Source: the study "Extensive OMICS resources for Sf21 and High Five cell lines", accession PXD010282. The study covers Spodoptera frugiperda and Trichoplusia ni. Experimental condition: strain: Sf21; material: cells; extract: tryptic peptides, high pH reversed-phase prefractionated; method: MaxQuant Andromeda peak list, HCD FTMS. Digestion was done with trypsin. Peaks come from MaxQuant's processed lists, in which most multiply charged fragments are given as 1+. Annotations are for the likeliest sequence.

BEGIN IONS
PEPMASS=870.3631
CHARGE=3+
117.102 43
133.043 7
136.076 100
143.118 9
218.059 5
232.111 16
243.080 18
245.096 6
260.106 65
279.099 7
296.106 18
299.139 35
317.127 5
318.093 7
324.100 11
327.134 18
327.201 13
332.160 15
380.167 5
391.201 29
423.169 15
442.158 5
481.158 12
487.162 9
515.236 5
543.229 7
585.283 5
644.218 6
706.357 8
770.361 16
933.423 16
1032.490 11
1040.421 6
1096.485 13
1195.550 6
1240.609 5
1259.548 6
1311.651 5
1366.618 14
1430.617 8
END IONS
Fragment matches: {"133.043": "imm C(cam)", "136.076": "imm Y", "232.111": "a2+", "245.096": "internal PM[Oxidation]", "260.106": "b2+", "279.099": "internal YD", "296.106": "internal C[Carbamidomethyl]Y-CO", "299.139": "internal YY-CO", "318.093": "internal DSD", "324.100": "internal C[Carbamidomethyl]Y", "327.134": "internal YY", "327.201": "y3-CH4SO+", "380.167": "internal GQGH", "391.201": "y3+", "423.169": "b3+", "442.158": "internal YYD", "481.158": "internal YDSD", "487.162": "internal C[Carbamidomethyl]YY", "585.283": "y5+", "706.357": "y7-CH4SO+", "770.361": "y7+", "933.423": "y8+", "1032.490": "y9-CH4SO+", "1096.485": "y9+", "1195.550": "y10-CH4SO+", "1259.548": "y10+", "1366.618": "y12-CH4SO+", "1430.617": "y12+"}
Peptide call: VC[Carbamidomethyl]YYYDSDIGNYYYGQGHPM[Oxidation]K
Match confidence: probable
Modified residues: carbamidomethylation on C2 and oxidation on M20 | Formula: C118H157N27O37S2 | Theoretical neutral mass: 2608.0675 Da | Precursor mass error: -0.0 ppm | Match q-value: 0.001 | Observed mass: 2608.067 Da